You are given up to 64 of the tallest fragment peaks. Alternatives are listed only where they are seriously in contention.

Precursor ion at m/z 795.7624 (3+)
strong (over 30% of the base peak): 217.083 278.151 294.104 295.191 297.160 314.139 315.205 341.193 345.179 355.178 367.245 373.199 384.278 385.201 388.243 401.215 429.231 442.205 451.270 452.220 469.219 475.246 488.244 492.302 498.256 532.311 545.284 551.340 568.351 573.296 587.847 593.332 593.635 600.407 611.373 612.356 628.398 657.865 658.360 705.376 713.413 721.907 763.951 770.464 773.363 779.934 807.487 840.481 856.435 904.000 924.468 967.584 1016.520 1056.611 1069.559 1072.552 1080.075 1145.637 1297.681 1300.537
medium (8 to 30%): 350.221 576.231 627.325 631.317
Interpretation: NLSLESAIDKESDLLEPLRSR, probability 0.90
Modifications: none
Precursor error: +4.5 ppm
Identified fragments:
y8(2+)	492.302
y5-NH3	611.373
y12(2+)	721.907
y5	628.398
b3-H2O	297.160
y10(2+)	593.332
y11(2+)	657.865
y11(2+) 13C	658.360
y11-NH3	1297.681

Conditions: Enzymatic digestion was performed using trypsin.